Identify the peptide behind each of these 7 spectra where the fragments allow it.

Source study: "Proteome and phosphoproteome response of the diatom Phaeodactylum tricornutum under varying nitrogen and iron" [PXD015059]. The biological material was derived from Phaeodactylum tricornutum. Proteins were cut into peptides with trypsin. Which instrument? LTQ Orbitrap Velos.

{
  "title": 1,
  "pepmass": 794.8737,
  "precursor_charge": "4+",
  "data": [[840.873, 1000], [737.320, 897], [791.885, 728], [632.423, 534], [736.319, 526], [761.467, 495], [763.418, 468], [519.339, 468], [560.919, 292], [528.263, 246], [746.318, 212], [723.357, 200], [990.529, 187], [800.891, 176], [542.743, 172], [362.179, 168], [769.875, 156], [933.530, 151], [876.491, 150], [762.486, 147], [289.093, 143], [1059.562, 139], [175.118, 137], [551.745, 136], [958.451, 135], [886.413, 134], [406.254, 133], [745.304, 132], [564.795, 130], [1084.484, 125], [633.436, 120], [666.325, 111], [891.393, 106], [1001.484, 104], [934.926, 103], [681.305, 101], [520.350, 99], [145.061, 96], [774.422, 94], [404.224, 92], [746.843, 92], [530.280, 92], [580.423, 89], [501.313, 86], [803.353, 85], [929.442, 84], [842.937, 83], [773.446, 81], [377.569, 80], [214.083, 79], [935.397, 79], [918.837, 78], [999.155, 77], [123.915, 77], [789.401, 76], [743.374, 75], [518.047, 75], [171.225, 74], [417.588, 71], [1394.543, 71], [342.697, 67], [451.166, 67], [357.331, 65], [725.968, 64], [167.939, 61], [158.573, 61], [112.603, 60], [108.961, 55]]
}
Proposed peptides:
- [iTRAQ8plex]-TLIEN[Deamidated]GGSSGSSTPPT[Phospho]SHVTASPHAENR [90%]
Fragment annotation: 840.87 y15^2, 791.89 y15-98^2, 632.42 b3, 761.47 b4, 519.34 b2, 560.92 y15^3, 723.36 y6, 990.53 b7, 362.18 y6^2, 933.53 b6, 876.49 b5, 1059.56 b8-18, 175.12 y1, 406.25 b1, 891.39 y16^2, 1001.48 y20-98^2, 934.93 y17^2, 145.06 internal-GS, 929.44 y18-98^2, 743.37 y14-98^2

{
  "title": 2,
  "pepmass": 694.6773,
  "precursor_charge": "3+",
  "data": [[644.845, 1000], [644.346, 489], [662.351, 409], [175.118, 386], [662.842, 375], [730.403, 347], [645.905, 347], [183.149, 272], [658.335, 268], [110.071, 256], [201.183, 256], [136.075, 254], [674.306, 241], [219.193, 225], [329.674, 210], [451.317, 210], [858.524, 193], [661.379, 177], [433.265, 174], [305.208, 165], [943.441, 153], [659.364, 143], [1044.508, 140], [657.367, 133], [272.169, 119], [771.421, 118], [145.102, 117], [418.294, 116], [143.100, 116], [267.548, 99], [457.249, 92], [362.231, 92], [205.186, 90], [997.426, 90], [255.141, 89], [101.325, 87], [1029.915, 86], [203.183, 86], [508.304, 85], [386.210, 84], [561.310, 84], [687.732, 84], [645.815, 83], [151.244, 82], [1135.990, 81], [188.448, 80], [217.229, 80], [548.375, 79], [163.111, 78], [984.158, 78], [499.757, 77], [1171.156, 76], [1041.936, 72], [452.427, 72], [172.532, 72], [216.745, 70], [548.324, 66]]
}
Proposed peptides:
- [iTRAQ8plex]-GS[Phospho]EVAPLTDGNSLANPR [99%]
Fragment annotation: 175.12 y1, 730.40 b5-98, 305.21 intact tag, 943.44 y9, 659.36 b4-98, 1044.51 y10, 657.37 y6, 272.17 y2, 771.42 y7, 457.25 y4, 362.23 b1, 255.14 y2-17, 386.21 y3

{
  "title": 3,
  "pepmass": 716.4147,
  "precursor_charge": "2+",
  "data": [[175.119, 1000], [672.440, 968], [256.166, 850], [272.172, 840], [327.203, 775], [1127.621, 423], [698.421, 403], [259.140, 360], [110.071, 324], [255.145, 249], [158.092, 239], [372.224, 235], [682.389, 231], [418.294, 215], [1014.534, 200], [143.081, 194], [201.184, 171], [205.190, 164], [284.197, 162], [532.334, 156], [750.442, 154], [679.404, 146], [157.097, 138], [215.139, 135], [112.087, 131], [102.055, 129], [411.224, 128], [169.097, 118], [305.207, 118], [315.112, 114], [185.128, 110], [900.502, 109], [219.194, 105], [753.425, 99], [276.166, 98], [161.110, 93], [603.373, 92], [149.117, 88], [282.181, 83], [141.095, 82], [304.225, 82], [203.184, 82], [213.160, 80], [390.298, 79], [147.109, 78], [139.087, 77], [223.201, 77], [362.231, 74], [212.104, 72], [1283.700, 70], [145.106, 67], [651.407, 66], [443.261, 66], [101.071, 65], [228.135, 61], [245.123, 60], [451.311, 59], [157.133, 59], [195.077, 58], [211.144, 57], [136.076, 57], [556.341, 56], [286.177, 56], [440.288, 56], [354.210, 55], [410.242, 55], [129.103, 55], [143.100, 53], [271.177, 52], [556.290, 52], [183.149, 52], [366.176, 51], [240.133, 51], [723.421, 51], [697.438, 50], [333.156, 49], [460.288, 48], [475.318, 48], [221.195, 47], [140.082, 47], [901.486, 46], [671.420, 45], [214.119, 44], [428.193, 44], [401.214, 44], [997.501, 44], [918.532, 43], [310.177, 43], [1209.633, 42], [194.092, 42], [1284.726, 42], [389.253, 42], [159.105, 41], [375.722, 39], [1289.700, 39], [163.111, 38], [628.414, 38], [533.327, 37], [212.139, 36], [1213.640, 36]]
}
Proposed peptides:
- [iTRAQ8plex]-LNFAPAIQ[Deamidated]PR [99%]
Fragment annotation: 175.12 y1, 272.17 y2, 255.15 y2-17, 158.09 y1-17, 682.39 y6, 418.29 b1, 1014.53 y9, 532.33 b2, 750.44 b4, 679.40 b3, 112.09 Imm-R-17, 411.22 internal-PAIQ[Deamidated], 900.50 y8, 753.43 y7, 282.18 internal-PAI, 390.30 a1, 651.41 a3, 240.13 internal-APA, 333.16 internal-NFA, 401.21 y3, 997.50 y9-17, 918.53 b6

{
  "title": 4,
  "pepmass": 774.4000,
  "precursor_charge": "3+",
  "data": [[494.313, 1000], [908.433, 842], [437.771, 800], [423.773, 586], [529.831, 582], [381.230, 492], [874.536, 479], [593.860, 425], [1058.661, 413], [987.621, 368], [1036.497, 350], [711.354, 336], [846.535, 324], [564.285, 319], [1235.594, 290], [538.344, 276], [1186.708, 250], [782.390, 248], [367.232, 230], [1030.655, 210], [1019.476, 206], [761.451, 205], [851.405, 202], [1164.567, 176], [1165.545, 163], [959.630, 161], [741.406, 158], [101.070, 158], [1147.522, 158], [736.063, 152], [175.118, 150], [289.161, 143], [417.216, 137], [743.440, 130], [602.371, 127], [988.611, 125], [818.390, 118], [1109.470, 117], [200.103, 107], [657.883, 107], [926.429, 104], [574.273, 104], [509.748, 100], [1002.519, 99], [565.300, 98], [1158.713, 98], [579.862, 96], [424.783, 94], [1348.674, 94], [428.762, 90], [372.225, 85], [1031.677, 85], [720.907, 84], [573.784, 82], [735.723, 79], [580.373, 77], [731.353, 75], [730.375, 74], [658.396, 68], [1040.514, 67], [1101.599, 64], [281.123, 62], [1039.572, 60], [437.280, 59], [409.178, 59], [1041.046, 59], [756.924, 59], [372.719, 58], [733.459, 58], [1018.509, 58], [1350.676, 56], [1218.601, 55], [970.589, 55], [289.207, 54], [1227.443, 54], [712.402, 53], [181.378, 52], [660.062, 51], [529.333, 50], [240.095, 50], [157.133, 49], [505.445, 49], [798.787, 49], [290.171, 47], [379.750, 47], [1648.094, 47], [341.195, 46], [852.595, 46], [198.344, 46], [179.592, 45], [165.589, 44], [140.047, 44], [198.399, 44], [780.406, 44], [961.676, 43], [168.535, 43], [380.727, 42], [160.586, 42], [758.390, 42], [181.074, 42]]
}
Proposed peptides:
- [iTRAQ8plex]-RVNSILAQQGS[Phospho]AFFQNR with an M+1 precursor [99%]
Fragment annotation: 494.31 b6^2, 908.43 y8-98, 437.77 b5^2, 529.83 b7^2, 381.23 b4^2, 874.54 b5, 593.86 b8^2, 1058.66 b7, 987.62 b6, 1036.50 y9-98, 711.35 y5, 846.54 a5, 564.29 y4, 1235.59 y11-98, 1186.71 b8, 782.39 y6, 1030.66 a7, 761.45 b4, 851.41 y7-98, 959.63 a6, 741.41 prec-98^3, 101.07 Imm-Q, 175.12 y1, 289.16 y2, 417.22 y3, 743.44 b4-18, 200.10 internal-AQ, 657.88 b9^2, 1158.71 a8, 1348.67 y12-98, 428.76 b5-18^2, 372.23 b4-18^2, 720.91 b11-98^2, 372.72 b4-17^2, 733.46 a4, 970.59 b6-17

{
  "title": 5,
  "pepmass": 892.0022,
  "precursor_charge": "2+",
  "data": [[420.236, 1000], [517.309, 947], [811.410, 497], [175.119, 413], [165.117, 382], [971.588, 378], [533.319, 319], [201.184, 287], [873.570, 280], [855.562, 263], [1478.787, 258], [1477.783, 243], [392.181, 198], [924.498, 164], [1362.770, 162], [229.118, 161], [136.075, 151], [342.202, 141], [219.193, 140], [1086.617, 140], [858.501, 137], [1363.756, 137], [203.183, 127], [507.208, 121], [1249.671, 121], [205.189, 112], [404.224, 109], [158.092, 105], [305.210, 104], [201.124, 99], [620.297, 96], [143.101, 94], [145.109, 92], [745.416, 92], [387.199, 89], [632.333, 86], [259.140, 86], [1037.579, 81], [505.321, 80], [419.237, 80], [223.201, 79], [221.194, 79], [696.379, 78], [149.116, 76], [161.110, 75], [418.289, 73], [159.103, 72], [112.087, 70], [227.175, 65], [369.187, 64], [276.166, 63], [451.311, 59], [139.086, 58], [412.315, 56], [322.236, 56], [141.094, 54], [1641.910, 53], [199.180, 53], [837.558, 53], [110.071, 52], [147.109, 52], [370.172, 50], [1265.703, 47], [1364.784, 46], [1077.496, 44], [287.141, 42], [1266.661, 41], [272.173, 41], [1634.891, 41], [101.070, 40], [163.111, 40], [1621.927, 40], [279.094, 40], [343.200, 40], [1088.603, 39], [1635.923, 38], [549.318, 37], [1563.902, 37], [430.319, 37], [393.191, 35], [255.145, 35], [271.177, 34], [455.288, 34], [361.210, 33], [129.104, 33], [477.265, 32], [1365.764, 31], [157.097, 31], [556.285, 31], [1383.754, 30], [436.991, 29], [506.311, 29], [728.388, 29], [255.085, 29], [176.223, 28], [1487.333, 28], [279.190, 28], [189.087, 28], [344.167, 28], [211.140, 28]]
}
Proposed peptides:
- [iTRAQ8plex]-DLYDIIIDIQTR with an M+1 precursor [99%]
Fragment annotation: 420.24 b1, 517.31 y4, 811.41 b4, 175.12 y1, 971.59 y8, 533.32 b2, 392.18 internal-LYD, 924.50 b5, 1362.77 y11, 229.12 internal-DI, 136.08 Imm-Y, 342.20 internal-DII, 1086.62 y9, 858.50 y7, 1249.67 y10, 404.22 y3, 158.09 y1-17, 305.21 intact tag, 201.12 internal-DI-28, 745.42 y6, 387.20 y3-17, 632.33 y5, 259.14 y2-17, 1037.58 b6, 505.32 a2, 696.38 b3, 112.09 Imm-R-17, 227.18 internal-II, 276.17 y2, 199.18 internal-II-28, 1265.70 b8, 101.07 Imm-Q, 455.29 internal-DIII, 728.39 y6-17

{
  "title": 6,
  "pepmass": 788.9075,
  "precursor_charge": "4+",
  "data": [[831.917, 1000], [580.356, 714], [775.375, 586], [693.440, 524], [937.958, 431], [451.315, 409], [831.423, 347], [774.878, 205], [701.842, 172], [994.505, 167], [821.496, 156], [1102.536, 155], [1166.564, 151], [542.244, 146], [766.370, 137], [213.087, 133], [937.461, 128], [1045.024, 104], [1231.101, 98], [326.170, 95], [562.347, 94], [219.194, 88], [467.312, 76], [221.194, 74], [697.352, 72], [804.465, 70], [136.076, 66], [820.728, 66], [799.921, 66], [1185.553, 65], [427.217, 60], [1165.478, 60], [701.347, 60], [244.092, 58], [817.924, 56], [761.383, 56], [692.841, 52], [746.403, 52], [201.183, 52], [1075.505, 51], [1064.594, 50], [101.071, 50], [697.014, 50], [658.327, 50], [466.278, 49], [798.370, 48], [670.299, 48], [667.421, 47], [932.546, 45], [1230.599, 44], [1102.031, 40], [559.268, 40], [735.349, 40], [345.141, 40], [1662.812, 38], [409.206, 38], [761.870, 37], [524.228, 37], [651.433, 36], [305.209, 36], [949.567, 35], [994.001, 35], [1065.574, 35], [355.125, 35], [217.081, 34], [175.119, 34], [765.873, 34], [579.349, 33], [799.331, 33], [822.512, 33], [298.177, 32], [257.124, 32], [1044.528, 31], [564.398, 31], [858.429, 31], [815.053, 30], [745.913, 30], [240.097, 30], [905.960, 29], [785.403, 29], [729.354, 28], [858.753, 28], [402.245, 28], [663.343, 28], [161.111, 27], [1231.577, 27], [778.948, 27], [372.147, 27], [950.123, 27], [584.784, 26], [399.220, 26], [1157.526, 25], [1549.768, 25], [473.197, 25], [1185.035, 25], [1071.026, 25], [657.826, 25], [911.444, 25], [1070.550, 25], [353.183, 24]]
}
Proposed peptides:
- [iTRAQ8plex]-M[Oxidation]RLTQ[Deamidated]GC[Carbamidomethyl]FSFLPDLTDQQIEK[iTRAQ8plex] [90%]
Fragment annotation: 831.92 b11^2, 580.36 y2, 775.38 b10^2, 693.44 y3, 937.96 b13^2, 451.32 y1, 701.84 b9^2, 994.51 b14^2, 821.50 y4, 1102.54 b16^2, 1166.56 b17^2, 542.24 internal-PDLTD, 766.37 b10-18^2, 213.09 internal-PD, 1045.02 b15^2, 1231.10 b18^2 isotope, 326.17 internal-LPD, 562.35 y2-18, 804.47 b4-18, 427.22 internal-PDLT, 244.09 internal-DQ, 692.84 b9-18^2, 1064.59 y6, 101.07 Imm-Q, 658.33 b8^2, 466.28 y5-18^2, 670.30 internal-PDLTDQ, 932.55 y5-17, 1230.60 b18^2, 345.14 internal-TDQ, 1662.81 b11, 949.57 y5, 217.08 internal-TD, 257.12 internal-QQ, 745.91 y10^2, 402.25 y4-18^2, 584.78 b7^2, 1549.77 b10, 473.20 internal-TDQQ

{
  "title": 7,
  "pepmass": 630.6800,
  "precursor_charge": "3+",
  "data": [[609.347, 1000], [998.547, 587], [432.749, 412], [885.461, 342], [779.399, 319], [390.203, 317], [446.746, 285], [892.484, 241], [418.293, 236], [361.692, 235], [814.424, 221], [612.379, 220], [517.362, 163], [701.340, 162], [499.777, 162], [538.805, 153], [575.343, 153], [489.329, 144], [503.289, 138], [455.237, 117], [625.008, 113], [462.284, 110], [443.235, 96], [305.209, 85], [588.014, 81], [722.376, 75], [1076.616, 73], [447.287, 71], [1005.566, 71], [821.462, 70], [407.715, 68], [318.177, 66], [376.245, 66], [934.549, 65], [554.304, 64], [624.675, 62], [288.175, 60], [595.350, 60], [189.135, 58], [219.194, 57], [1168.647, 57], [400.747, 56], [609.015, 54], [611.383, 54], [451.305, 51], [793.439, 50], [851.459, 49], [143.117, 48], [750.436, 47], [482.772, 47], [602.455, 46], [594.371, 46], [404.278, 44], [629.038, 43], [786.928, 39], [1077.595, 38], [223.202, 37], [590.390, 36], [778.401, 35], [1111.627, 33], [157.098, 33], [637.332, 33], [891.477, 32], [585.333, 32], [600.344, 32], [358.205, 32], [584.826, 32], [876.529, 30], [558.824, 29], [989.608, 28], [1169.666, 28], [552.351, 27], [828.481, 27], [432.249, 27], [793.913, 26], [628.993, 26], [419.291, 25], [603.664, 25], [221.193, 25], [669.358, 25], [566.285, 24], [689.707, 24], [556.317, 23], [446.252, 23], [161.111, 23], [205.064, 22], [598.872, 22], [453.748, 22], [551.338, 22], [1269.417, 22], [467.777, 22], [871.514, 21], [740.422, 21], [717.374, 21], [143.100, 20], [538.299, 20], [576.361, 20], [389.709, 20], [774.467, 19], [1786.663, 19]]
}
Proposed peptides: unidentified